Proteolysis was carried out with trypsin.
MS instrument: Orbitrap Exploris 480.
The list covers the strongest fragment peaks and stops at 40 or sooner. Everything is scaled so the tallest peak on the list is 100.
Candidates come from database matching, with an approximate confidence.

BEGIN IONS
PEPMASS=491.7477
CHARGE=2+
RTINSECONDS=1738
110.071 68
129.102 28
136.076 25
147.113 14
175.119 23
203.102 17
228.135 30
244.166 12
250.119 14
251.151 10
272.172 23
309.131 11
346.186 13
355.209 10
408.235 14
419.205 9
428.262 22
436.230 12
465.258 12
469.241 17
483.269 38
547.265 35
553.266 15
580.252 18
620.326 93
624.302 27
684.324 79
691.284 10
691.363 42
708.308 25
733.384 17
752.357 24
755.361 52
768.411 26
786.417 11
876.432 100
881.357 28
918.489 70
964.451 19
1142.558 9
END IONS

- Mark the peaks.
  175.119 = y1 +R | 272.172 = y2 +P | 419.205 = y3 +M[Oxidation] | 547.265 = y4 +Q | 684.324 = y5 +H | 755.361 = y6 +A | 228.135 = b3 +GGL | 436.230 = b5 +AH | 355.209 = y3-CH4SO | 483.269 = y4-CH4SO | 620.326 = y5-CH4SO | 691.363 = y6-CH4SO | 408.235 = a5 | 110.071 = imm. H

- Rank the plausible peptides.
  GGLAHQM[Oxidation]PR, 99%

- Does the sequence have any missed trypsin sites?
  Missed cleavages: none.

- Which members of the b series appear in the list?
  b3 and b5.

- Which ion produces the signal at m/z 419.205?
  At m/z 419.205 the ion is y3, which denotes the last 3 residues (MPR), charge 1+.

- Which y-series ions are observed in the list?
  y1, y2, y3, y4, y5 and y6.